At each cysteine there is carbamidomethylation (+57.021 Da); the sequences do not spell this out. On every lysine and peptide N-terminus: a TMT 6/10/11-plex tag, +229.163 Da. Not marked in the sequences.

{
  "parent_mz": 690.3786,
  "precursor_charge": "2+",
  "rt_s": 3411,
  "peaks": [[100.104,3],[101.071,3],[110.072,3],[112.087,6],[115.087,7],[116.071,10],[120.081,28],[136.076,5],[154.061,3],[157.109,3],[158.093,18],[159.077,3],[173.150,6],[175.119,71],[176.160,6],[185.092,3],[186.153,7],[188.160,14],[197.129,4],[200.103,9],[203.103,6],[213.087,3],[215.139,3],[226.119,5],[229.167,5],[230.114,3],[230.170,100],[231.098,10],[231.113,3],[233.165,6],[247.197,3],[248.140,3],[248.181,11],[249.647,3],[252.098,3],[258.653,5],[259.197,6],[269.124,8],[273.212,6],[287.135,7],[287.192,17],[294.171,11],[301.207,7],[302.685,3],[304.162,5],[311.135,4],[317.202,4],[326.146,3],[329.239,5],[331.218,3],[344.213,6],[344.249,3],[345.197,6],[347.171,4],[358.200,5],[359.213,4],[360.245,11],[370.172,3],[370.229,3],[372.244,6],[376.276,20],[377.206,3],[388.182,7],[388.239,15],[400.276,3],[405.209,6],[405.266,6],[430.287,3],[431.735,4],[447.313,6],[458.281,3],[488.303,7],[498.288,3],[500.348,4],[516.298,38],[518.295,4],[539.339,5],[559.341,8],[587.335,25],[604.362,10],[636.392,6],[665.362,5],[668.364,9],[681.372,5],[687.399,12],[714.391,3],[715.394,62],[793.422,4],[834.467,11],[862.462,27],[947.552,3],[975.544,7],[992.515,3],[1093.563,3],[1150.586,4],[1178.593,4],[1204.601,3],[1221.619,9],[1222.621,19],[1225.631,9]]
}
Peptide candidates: {"GTQAQFITER": "almost certain, 99%"}
Elemental formula: C57[13C]4H99N16[15N]O19; Explained intensity: 63%; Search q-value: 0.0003
Explained peaks:
175.119,y1 +R
304.162,y2 +E
405.209,y3 +T
518.295,y4 +I
665.362,y5 +F
793.422,y6 +Q
992.515,y8 +QA
1093.563,y9 +T
287.192,b1 +G
388.239,b2 +T
516.298,b3 +Q
587.335,b4 +A
715.394,b5 +Q
862.462,b6 +F
975.544,b7 +I
157.109,y1-H2O
158.093,y1-NH3
287.135,y2-NH3
388.182,y3-NH3
370.229,b2-H2O
498.288,b3-H2O
259.197,a1
360.245,a2
488.303,a3
559.341,a4
687.399,a5
834.467,a6
947.552,a7
681.372,prec-H2O++
197.129,IT-H2O internal
200.103,QA internal
203.103,TE-CO internal
213.087,TE-H2O internal
215.139,IT internal
230.114,TQ internal
231.098,TE internal
347.171,AQF internal
101.071,Imm-Q
112.087,Imm-R-NH3
120.081,Imm-F
230.170,cleaved tag

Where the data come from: The enzyme used for digestion was trypsin. Mass spectrometer: Q Exactive HF. Fragmentation method: HCD.